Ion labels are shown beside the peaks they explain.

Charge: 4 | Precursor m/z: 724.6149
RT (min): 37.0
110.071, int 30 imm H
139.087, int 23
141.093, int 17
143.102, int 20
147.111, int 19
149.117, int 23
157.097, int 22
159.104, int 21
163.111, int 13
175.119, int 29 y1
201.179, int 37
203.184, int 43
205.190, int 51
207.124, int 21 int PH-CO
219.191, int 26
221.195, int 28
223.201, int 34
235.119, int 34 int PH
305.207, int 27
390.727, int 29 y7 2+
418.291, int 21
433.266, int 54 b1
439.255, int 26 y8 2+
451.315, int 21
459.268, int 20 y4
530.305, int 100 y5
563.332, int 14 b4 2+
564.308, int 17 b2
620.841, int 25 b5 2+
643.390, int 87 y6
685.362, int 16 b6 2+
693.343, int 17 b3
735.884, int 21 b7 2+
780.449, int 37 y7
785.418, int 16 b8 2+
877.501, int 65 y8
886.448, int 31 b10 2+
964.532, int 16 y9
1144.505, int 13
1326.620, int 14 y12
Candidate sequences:
1. (itraq8)-QMEK(itraq8)DETVSDC(cam)SPHIANIGR | 0.99
Mods: an iTRAQ 8-plex tag on the N-terminus, an iTRAQ 8-plex tag on K4 and carbamidomethylation on C11
Share of listed intensity explained: 61%
Observed mass: 2894.430 Da
Stretches of unproven order: S9-D10, N17-G19

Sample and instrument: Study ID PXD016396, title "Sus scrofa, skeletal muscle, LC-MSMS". Source species: Sus scrofa domesticus. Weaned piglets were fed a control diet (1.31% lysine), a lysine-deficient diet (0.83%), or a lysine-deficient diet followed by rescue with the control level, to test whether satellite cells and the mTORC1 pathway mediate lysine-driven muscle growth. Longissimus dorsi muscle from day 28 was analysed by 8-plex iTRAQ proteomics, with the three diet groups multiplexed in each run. Recorded for this sample: run type: fraction series; strain: Duroc x Landrace x Large White crossbred; material: longissimus dorsi skeletal muscle; multiplexed diets: control (1.31% lysine), lysine deficiency (0.83% lysine), lysine rescue, pooled reference; fraction: 10. Protease: trypsin. Tandem mass spectra were obtained on Orbitrap Fusion by means of HCD fragmentation.